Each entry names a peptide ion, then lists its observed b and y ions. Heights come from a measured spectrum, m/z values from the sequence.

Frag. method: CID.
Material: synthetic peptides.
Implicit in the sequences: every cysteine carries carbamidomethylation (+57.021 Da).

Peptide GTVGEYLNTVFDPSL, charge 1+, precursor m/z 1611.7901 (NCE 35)
578.282 1 y5
607.272 2 b6
720.356 5 b7
778.398 2 y7
834.399 4 b8
892.441 6 y8
935.447 8 b9
1005.525 5 y9
1034.515 25 b10
1168.589 5 y10
1181.584 8 b11
1296.611 100 b12
1297.631 10 y11
1354.652 5 y12
1393.663 1 b13
1453.721 2 y13
1480.695 15 b14
1554.769 1 y14

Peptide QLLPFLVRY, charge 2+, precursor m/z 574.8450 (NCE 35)
182.081 2 y1
242.150 14 b2
338.182 35 y2
349.205 1 y5^2
355.234 37 b3
397.732 98 y6^2
437.251 23 y3
452.287 1 b4
454.274 10 y7^2
484.308 8 b8^2
550.335 12 y4
599.355 1 b5
697.403 5 y5
712.439 2 b6
794.456 100 y6
811.508 3 b7
907.540 17 y7
967.609 1 b8
1020.624 1 y8

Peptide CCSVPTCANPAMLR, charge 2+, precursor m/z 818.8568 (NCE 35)
288.203 1 y2
321.069 6 b2
408.101 5 b3
419.243 1 y3
490.281 7 y4
507.169 12 b4
517.250 1 y9^2
565.776 3 y10^2
587.333 9 y5
604.222 1 b5
615.310 1 y11^2
658.826 1 y12^2
701.376 5 y6
705.269 2 b6
738.841 1 y13^2
772.413 4 y7
865.300 1 b7
932.444 3 y8
936.337 3 b8
1033.492 2 y9
1050.380 4 b9
1130.545 100 y10
1147.433 1 b10
1218.470 1 b11
1229.613 3 y11
1316.645 4 y12
1349.510 2 b12
1462.595 2 b13

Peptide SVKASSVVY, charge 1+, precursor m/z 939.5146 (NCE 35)
281.150 1 y2
315.203 1 b3
380.218 1 y3
386.240 10 b4
467.250 1 y4
473.272 57 b5
554.282 25 y5
560.304 7 b6
625.319 2 y6
659.372 62 b7
753.414 17 y7
758.441 100 b8
852.483 1 y8

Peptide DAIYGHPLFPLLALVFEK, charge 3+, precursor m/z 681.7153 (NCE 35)
276.155 5 y2
300.155 9 b3
318.192 3 y5^2
329.153 1 b6^2
410.252 12 y7^2
423.224 18 y3
434.222 2 b8^2
463.219 6 b4
507.756 13 b9^2
515.321 54 y9^2
520.240 6 b5
522.292 28 y4
556.282 20 b10^2
612.824 26 b11^2
635.376 34 y5
645.397 12 y11^2
669.366 45 b12^2
693.923 3 y12^2
704.885 54 b13^2
706.413 41 y6
754.352 3 b7
761.427 24 b14^2
762.453 4 y13^2
790.964 14 y14^2
810.961 22 b15^2
819.497 26 y7
867.436 6 b8
872.495 100 y15^2
884.495 8 b16^2
929.037 48 y16^2
932.582 4 y8
949.017 6 b17^2
964.556 4 y17^2
1014.504 31 b9
1029.634 10 y9
1111.557 1 b10
1224.641 5 b11
1337.725 1 b12
1408.762 1 b13
1521.846 1 b14

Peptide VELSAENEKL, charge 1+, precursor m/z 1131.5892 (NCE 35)
342.202 1 b3
389.239 3 y3
429.234 2 b4
500.271 5 b5
503.282 29 y4
629.314 14 b6
632.325 22 y5
703.362 26 y6
743.357 19 b7
790.394 36 y7
872.400 99 b8
903.478 100 y8
1000.495 33 b9
1032.521 8 y9

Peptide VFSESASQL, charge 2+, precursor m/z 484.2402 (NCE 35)
247.144 6 b2
260.160 6 y2
334.176 5 b3
347.193 35 y3
418.230 100 y4
463.219 29 b4
505.262 11 y5
550.251 6 b5
621.288 38 b6
634.304 3 y6
708.320 11 b7
721.336 7 y7
836.378 68 b8
868.405 1 y8

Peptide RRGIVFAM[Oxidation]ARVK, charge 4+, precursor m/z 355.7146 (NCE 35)
147.113 2 y1
157.108 1 b2^2
194.799 1 b5^3
207.456 1 y5^3
231.135 1 y6^3
237.163 1 y4^2
242.161 1 b4^2
243.822 1 b6^3
246.181 1 y2
267.501 1 b7^3
280.158 1 y7^3
291.695 4 b5^2
310.681 1 y5^2
313.181 1 y8^3
313.210 1 b2
316.513 1 b8^3
340.192 100 b9^3
346.200 2 y6^2
365.230 8 b6^2
370.231 1 b3
392.226 19 b10^3
400.748 20 b7^2
402.282 3 y3
419.734 2 y7^2
421.917 1 y11^3
425.249 6 b11^3
469.268 1 y8^2
473.319 4 y4
474.266 3 b8^2
483.315 1 b4
509.784 1 b9^2
525.810 1 y9^2
554.321 1 y10^2
582.383 1 b5
620.355 1 y5
637.369 1 b11^2
691.392 1 y6
729.452 1 b6
800.489 1 b7
838.460 1 y7
937.529 1 y8

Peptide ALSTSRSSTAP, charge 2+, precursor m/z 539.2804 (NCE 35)
185.128 3 b2
187.108 5 y2
272.160 2 b3
288.155 1 y3
352.190 1 b7^2
353.180 1 y7^2
373.208 1 b4
375.187 1 y4
446.230 3 b9^2
447.220 10 y9^2
460.240 3 b5
462.219 4 y5
481.749 37 b10^2
503.762 6 y10^2
616.341 3 b6
618.321 3 y6
703.373 3 b7
705.353 4 y7
790.405 5 b8
806.400 4 y8
891.453 17 b9
893.432 16 y9
962.490 100 b10
1006.516 1 y10

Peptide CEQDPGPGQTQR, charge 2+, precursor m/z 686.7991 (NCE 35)
290.081 8 b2
303.178 2 y2
343.683 1 y6^2
372.193 1 y7^2
404.225 8 y3
418.139 9 b3
420.720 8 y8^2
478.233 1 y9^2
532.284 4 y4
533.166 57 b4
542.263 4 y10^2
589.305 1 y5
606.784 1 y11^2
630.219 1 b5
687.240 1 b6
743.379 6 y7
784.293 1 b7
840.432 100 y8
841.315 33 b8
955.459 14 y9
969.373 6 b9
1070.421 2 b10
1083.518 5 y10
1198.479 3 b11
1212.560 1 y11